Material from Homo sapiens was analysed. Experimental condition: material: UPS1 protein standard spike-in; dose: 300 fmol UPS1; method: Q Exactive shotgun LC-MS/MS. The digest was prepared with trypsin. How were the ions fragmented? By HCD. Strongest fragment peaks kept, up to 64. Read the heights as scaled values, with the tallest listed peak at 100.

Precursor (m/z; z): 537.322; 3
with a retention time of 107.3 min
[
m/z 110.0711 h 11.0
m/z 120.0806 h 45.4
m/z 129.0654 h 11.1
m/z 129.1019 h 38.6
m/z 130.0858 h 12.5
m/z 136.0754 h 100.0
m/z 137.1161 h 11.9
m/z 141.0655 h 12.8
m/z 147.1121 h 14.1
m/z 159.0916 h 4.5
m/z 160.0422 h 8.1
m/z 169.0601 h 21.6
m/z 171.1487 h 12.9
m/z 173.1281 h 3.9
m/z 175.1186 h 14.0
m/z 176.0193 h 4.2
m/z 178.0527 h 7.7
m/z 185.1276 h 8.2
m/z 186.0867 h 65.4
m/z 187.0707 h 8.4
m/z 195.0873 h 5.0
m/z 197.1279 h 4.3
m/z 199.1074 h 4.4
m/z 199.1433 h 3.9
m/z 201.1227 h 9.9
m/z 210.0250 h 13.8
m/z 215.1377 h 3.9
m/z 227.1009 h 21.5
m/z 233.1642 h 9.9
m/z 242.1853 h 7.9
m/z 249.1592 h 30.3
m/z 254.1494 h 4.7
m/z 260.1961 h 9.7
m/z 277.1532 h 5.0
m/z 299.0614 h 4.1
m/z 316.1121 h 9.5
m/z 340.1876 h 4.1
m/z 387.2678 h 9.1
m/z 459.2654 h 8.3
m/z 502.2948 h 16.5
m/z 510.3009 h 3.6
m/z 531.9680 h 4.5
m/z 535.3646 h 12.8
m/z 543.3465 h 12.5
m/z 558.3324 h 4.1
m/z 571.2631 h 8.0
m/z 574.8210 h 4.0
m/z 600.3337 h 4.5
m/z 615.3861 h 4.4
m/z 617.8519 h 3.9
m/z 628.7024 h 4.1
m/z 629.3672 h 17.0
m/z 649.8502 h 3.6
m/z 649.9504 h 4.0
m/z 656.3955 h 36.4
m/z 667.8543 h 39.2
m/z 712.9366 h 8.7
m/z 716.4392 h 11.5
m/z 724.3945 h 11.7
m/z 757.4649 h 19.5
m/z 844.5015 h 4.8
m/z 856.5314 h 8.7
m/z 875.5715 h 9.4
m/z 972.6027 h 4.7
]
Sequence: GQIPEIKQTLEILK (0.99)
Cleavages seen: 7 of 13 | Protein's organism: Homo sapiens | Observed mass: 1608.944 Da | Order taken from the database: G1-Q2, P4-E5, Q8-I12
Marked peaks:
* 129.1019 = y1-H2O
* 130.0858 = y1-NH3
* 147.1121 = y1
* 169.0601 = b2-NH3
* 186.0867 = b2
* 242.1853 = y2-H2O
* 260.1961 = y2
* 340.1876 = internal IPE
* 543.3465 = y9^2+
* 656.3955 = y11^2+
* 712.9366 = y12^2+
* 844.5015 = y7
* 972.6027 = y8